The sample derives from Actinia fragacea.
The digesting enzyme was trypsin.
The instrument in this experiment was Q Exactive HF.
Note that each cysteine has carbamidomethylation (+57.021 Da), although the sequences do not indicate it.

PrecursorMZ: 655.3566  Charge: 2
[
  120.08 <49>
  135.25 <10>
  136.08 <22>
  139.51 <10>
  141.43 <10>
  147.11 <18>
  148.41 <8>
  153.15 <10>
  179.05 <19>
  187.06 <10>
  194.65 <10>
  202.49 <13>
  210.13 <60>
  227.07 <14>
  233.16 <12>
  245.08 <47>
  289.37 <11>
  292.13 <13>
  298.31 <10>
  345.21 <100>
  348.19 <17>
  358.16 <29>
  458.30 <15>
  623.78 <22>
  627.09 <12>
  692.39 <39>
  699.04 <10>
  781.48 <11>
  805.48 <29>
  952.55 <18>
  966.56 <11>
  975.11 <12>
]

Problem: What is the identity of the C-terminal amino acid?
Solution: The residue is lysine (K).

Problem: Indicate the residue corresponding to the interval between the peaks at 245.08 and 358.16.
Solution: They sit 113.08 apart, and that matches leucine or isoleucine (L/I) (residue mass 113.08).

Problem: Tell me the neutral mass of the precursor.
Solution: M = (m/z − 1.00728) × 2 = 1308.699 Da.

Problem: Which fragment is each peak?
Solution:
y1 147.11
y3 345.21
y4 458.30
y6 692.39
y7 805.48
y8 952.55
b2 245.08
b3 358.16
b2-H2O 227.07
int IAY 348.19
imm. F 120.08
imm. Y 136.08

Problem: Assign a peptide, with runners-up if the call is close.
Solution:
  EDLFIAYLPTK: 99%

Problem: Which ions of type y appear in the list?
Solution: y1, y3, y4, y6, y7 and y8.

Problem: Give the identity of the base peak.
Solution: The ion at m/z 345.21 is y3, corresponding to the last 3 residues (PTK), charge 1+.

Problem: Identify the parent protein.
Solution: phosphoethanolamine N-methyltransferase (LOC116291760, A0A6P8HIY7, Actinia tenebrosa), residues 186 to 196.